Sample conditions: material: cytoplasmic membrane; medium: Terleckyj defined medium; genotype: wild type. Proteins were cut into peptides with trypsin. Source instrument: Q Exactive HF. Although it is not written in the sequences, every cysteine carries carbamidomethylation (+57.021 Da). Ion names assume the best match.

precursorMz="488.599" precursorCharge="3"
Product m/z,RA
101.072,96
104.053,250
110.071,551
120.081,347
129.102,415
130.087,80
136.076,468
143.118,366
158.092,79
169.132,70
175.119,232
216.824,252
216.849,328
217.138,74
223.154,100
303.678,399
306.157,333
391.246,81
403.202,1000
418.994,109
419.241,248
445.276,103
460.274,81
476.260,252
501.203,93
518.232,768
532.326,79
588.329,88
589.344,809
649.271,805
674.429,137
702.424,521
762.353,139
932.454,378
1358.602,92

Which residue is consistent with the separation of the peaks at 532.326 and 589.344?
The spacing of 57.018 matches glycine (G), whose residue mass is 57.021.

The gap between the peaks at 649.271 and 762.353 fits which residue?
gap=113.082; residue=leucine or isoleucine (L/I); residue mass=113.084

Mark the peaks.
y1 = 175.119, y4 = 403.202, y5 = 518.232, y6 = 649.271, y7 = 762.353, y9 = 932.454, b4 = 419.241, b5 = 532.326, b6 = 589.344, b7 = 702.424, y1-NH3 = 158.092, y5-NH3 = 501.203, a4 = 391.246, a7 = 674.429, int PAH = 306.157, int PAHIG = 476.260, imm(M) = 104.053, imm(H) = 110.071

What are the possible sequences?
- IPAHIGIIMDGNGR	near certain, 99%

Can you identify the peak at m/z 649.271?
It is y6 at m/z 649.271: the last 6 residues (MDGNGR), charge 1+.